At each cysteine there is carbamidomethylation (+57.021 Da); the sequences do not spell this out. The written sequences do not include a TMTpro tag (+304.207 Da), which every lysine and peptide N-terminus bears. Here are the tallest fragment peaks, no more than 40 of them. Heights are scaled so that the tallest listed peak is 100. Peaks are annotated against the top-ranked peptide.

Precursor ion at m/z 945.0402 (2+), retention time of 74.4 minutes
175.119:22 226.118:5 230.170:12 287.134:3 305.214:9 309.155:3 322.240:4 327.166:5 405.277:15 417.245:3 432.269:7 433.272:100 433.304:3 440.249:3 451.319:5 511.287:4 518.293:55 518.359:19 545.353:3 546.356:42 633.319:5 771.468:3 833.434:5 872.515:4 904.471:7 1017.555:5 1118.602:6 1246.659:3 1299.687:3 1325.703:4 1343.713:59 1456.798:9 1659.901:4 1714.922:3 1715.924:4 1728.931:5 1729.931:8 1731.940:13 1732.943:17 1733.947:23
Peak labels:
mz,ion
175.119,y(1)
417.245,y(3)
518.293,y(4)
633.319,y(5)
833.434,y(7)
904.471,y(8)
1017.555,y(9)
1118.602,y(10)
1246.659,y(11)
1343.713,y(12)
1456.798,y(13)
433.272,b(1)
546.356,b(2)
771.468,b(4)
872.515,b(5)
287.134,y(2)-NH3
1325.703,y(12)-H2O
405.277,a(1)
518.359,a(2)
226.118,int PQ
309.155,int PQT-H2O
327.166,int PQT
440.249,int IPQT
511.287,int PQTLA
305.214,whole tag
Peptide: QIPQTLASIDTLER
Confidence: high, 99%
Not ruled out: none in contention
Mods: only the fixed ones | Elemental formula: C76[13C]7H142N20[15N]2O27 | Share of listed intensity explained: 78%

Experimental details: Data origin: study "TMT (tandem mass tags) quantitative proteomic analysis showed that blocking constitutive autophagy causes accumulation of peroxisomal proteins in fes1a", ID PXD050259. The sample was sourced from Arabidopsis thaliana. Conditions of this sample: material: seedlings; medium: MS solid medium. Protease used: trypsin. Fragmentation: HCD; instrument: Q Exactive HF.